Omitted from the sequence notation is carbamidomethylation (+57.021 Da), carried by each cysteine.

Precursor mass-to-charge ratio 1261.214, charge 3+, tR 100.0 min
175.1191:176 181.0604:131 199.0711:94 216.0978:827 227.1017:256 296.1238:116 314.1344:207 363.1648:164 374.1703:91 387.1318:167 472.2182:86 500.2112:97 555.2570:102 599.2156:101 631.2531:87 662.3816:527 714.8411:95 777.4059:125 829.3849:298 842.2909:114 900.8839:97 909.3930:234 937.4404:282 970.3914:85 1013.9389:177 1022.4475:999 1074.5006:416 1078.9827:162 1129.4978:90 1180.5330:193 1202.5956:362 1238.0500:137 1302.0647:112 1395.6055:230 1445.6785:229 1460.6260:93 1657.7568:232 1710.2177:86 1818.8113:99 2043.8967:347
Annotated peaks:
* 1022.4475 = y17²⁺
* 216.0978 = b2
* 662.3816 = y6
* 1074.5006 = y9
* 1202.5956 = y10
* 2043.8967 = y17
* 829.3849 = y14²⁺
* 937.4404 = y8
* 227.1017 = internal PE
* 909.3930 = y15²⁺
* 1657.7568 = y14
* 1445.6785 = y12
* 314.1344 = internal PES
* 1013.9389 = y17-NH3²⁺
* 175.1191 = y1
* 387.1318 = internal PEC
* 363.1648 = b3
* 1078.9827 = y18²⁺
* 777.4059 = y7
* 296.1238 = internal PES-H2O
* 1302.0647 = y22²⁺
* 599.2156 = internal PECPD
* 900.8839 = y15-NH3²⁺
* 500.2112 = internal PESW
* 714.8411 = y12-NH3²⁺
* 199.0711 = b2-NH3
* 1460.6260 = y24²⁺
* 374.1703 = internal FPE
* 1129.4978 = y19²⁺
* 631.2531 = internal PESWM
* 1710.2177 = y28²⁺
Candidate peptides:
#1 SQFPESWMWEDTTLPECPDQDKHCDSTSVIR [very strong, 99%]
Monoisotopic mass: 3780.6131 Da
Intensity explained: 86%
Order not shown by the fragments: S1-Q2, P4-W7, M8-W9, E10-T12, P15-E16, P18-D19, Q20-D21, S26-I30

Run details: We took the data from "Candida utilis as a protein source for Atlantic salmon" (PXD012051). Species sampled: Salmo salar. Sample conditions: material: blood plasma. The digesting enzyme was trypsin. Analysis was carried out on Q Exactive.